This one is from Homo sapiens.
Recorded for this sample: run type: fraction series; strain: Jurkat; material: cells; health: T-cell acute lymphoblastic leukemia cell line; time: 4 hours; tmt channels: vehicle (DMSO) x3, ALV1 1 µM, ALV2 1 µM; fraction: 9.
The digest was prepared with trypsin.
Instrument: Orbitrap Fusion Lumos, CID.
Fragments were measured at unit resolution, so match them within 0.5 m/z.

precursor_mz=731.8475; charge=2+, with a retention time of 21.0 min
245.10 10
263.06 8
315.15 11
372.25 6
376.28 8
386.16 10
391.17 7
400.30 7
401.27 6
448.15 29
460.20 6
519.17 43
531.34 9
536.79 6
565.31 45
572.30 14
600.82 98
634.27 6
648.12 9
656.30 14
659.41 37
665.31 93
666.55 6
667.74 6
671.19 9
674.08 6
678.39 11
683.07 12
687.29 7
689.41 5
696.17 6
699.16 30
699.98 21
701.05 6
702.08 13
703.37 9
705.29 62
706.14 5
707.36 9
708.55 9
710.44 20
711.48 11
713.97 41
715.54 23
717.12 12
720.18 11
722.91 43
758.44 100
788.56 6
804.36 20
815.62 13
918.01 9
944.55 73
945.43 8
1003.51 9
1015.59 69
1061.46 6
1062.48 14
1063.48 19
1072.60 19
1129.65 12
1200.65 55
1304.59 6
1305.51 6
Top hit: [TMT6plex]-TEAGAVGEAGGAED (prob. 99%)
Modifications: a TMT 6/10/11-plex tag on the N-terminus
Matched intensity: 49%
Bonds covered: 10 of 13
Protein: Nonsense-mediated mRNA decay factor SMG8 (SMG8, Q8ND04)
Organism: Homo sapiens
Neutral mass: 1461.680 Da
Fragment ions:
b6	758.44
b8	944.55
b9	1015.59
y8	705.29
b12	1200.65
y6	519.17
precursor-18^2	722.91
b5	659.41
y5	448.15
y9	804.36
b10	1072.60
b7	815.62
b11	1129.65
y2-18	245.10
y12	1003.51
b3	531.34
b8 iso1	945.43
y2	263.06
y4	391.17
y8-18	687.29
b2	460.20
y8 iso1	706.14